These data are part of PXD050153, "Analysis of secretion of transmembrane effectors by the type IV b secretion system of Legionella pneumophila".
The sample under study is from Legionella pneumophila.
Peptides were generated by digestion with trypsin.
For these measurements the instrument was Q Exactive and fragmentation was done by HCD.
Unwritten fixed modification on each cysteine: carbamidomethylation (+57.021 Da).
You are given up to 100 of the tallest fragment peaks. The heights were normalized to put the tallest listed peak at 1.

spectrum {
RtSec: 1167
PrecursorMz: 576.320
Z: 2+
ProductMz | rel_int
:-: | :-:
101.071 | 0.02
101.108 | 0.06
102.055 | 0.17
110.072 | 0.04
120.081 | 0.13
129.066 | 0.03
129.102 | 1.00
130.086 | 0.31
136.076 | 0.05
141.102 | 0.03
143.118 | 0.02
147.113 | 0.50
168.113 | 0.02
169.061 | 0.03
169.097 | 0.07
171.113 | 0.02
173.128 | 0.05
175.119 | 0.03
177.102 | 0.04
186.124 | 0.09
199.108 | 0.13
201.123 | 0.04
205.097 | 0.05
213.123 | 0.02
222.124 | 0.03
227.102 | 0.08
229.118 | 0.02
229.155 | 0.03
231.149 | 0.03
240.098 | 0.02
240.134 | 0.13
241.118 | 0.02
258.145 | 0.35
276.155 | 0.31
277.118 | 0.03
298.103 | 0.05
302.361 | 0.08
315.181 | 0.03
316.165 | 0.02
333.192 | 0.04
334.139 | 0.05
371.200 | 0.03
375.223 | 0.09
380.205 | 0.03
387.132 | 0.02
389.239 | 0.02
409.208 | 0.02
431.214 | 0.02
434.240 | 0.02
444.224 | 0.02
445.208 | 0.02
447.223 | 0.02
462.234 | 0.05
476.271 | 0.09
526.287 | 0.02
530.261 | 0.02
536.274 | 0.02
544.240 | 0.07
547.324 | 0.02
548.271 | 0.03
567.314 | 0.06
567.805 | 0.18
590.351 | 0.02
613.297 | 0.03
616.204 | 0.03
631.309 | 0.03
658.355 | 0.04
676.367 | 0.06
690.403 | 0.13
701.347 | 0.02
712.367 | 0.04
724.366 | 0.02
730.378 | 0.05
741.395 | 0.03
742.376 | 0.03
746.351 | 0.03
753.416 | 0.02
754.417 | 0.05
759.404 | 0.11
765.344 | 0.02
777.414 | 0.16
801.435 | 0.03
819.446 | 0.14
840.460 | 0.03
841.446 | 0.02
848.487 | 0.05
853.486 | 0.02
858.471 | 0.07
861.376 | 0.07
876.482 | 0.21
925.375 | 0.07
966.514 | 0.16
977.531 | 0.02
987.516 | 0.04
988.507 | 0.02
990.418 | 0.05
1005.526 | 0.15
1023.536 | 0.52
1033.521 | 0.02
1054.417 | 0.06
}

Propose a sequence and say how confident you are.
KGFELTTVEK [very high]

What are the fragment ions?
101.108,a_1
102.055,imm(E)
120.081,imm(F)
129.102,y_1-H2O
130.086,y_1-NH3
147.113,y_1
168.113,b_2-H2O
169.097,b_2-NH3
173.128,int TV-CO
177.102,int GF-CO
186.124,b_2
201.123,int TV
205.097,int GF
229.118,int VE
258.145,y_2-H2O
276.155,y_2
277.118,int FE
315.181,b_3-H2O
316.165,b_3-NH3
333.192,b_3
334.139,int GFE
375.223,y_3
380.205,b_7-H2O^2
431.214,int TTVE
434.240,a_4
444.224,b_4-H2O
445.208,b_4-NH3
447.223,int GFEL
462.234,b_4
476.271,y_4
567.314,parent-H2O^2
567.805,parent-NH3^2
658.355,b_6-H2O
676.367,b_6
690.403,y_6
759.404,b_7-H2O
777.414,b_7
801.435,y_7-H2O
819.446,y_7
848.487,a_8
858.471,b_8-H2O
876.482,b_8
966.514,y_8
977.531,a_9
987.516,b_9-H2O
988.507,b_9-NH3
1005.526,b_9
1023.536,y_9

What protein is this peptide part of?
NADH-quinone oxidoreductase subunit B (nuoB, Q5ZRT9), residues 9 to 18.

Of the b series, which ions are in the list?
b2, b3, b4, b6, b7, b8 and b9.